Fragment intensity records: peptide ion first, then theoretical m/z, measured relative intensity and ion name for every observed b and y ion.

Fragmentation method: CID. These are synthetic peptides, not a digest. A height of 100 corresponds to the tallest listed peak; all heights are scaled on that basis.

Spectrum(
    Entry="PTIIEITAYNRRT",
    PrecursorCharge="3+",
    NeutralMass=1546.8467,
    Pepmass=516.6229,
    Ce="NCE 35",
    mz=np.array([199.108,276.167,312.192,425.276,432.268,441.233,497.775,554.318,562.296,618.838,667.403,675.380,709.374,714.902,725.904]),
    intensity=np.array([8.70,1.09,3.26,2.17,1.09,4.35,17.40,2.17,35.86,44.56,4.35,100.00,1.09,17.40,100.00]),
    assignment=["b2","y2","b3","b4","y3","y7++","y8++","b5","y9++","y10++","b6","y11++","y5","b12++","y12++"]
)

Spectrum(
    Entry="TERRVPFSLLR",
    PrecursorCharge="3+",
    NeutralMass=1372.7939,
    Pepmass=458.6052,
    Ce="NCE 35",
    mz=np.array([175.119,231.098,272.154,288.203,321.688,366.724,387.199,401.287,443.748,487.264,488.319,494.309,543.806,572.359,600.348,635.388,642.368,732.440,831.509]),
    intensity=np.array([8.00,1.00,14.00,3.00,2.00,5.00,1.00,5.00,100.00,3.00,21.00,3.00,20.00,1.00,17.00,7.00,1.00,13.00,2.00]),
    assignment=["y1","b2","b4++","y2","b5++","y6++","b3","y3","b7++","b8++","y4","y8++","b9++","y9++","b10++","y5","b5","y6","y7"]
)

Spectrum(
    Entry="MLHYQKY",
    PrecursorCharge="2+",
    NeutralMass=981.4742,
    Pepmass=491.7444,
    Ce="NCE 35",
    mz=np.array([182.081,245.132,301.153,310.176,369.682,382.191,401.207,426.224,438.235,545.254,601.298,673.313,738.357,801.408,851.441]),
    intensity=np.array([23.00,6.00,2.00,8.00,100.00,27.00,49.00,13.00,5.00,6.00,24.00,22.00,30.00,32.01,4.00]),
    assignment=["y1","b2","y4++","y2","y5++","b3","b6++","y6++","y3","b4","y4","b5","y5","b6","y6"]
)

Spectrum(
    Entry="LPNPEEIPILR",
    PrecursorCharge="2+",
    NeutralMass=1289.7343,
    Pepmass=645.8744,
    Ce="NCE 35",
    mz=np.array([211.144,288.203,325.187,483.785,498.340,540.806,551.282,589.332,611.424,680.325,740.466,793.409,869.509,966.562,1003.546,1080.605,1116.630]),
    intensity=np.array([4.00,1.00,8.00,31.01,40.99,24.00,3.00,36.01,17.00,7.00,16.00,7.00,8.00,100.00,2.00,23.00,2.00]),
    assignment=["b2","y2","b3","y8++","y4","y9++","b5","y10++","y5","b6","y6","b7","y7","y8","b9","y9","b10"]
)

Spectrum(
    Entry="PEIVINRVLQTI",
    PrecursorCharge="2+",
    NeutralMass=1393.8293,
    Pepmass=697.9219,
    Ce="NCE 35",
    mz=np.array([227.103,233.150,340.187,361.208,411.745,439.255,461.279,474.292,517.821,552.339,573.361,581.851,584.874,632.375,649.396,666.382,729.462,822.483,843.505,921.552,956.589,1034.636,1055.657,1162.694,1168.741,1263.742]),
    intensity=np.array([11.00,8.00,17.00,11.00,8.00,16.00,6.00,6.00,10.00,9.00,13.00,100.00,2.00,77.98,2.00,8.00,7.00,18.01,28.00,50.98,29.00,79.98,18.99,30.00,14.00,1.00]),
    assignment=["b2","y2","b3","y3","b7++","b4","b8++","y4","b9++","b5","y5","b10++","y10++","b11++","y11++","b6","y6","b7","y7","b8","y8","b9","y9","b10","y10","b11"]
)

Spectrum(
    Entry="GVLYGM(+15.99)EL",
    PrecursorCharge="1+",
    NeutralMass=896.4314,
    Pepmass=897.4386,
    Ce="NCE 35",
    mz=np.array([270.181,408.180,433.245,465.201,490.266,628.265,637.301,741.349,766.344]),
    intensity=np.array([3.00,10.00,6.00,17.00,2.00,83.98,29.00,100.00,72.02]),
    assignment=["b3","y3","b4","y4","b5","y5","b6","y6","b7"]
)

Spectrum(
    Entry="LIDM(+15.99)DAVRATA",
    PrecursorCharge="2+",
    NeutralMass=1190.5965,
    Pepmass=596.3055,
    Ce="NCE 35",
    mz=np.array([191.103,227.175,262.140,342.202,418.241,465.739,483.221,489.238,501.258,517.309,539.763,551.782,588.346,604.265,675.302,703.373,774.370,850.409,930.471,965.436,1001.508]),
    intensity=np.array([2.00,4.00,1.00,3.00,23.00,15.00,9.00,3.00,28.00,7.00,10.00,100.00,42.99,1.00,5.00,4.00,16.00,3.00,9.00,24.00,13.00]),
    assignment=["y2","b2","y3","b3","y4","b8++","y9++","b4","b9++","y5","y10++","b10++","y6","b5","b6","y7","b7","y8","b8","y9","b9"]
)

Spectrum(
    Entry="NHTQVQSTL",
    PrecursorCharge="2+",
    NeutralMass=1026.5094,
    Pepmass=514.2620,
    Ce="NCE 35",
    mz=np.array([233.150,252.109,320.182,353.157,354.675,398.191,448.240,457.241,481.215,547.309,580.284,708.342,776.415,795.374,896.422]),
    intensity=np.array([17.86,3.57,33.94,3.57,7.14,3.57,100.00,3.57,8.93,7.14,42.85,78.56,3.57,28.56,21.42]),
    assignment=["y2","b2","y3","b3","b6++","b7++","y4","y8++","b4","y5","b5","b6","y7","b7","b8"]
)

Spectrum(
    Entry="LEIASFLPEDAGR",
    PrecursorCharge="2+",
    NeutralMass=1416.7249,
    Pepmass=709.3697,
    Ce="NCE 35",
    mz=np.array([243.134,303.178,356.218,418.204,427.255,496.246,514.287,547.247,588.306,644.300,652.828,661.356,757.384,774.440,904.452,991.484,1062.521,1115.562,1175.605]),
    intensity=np.array([7.00,2.00,6.00,2.00,5.00,3.00,5.00,1.00,15.00,100.00,2.00,22.00,46.00,34.01,18.01,24.00,14.00,1.00,6.00]),
    assignment=["b2","y3","b3","y4","b4","y9++","b5","y5","y11++","y6","y12++","b6","y7","b7","y8","y9","y10","b10","y11"]
)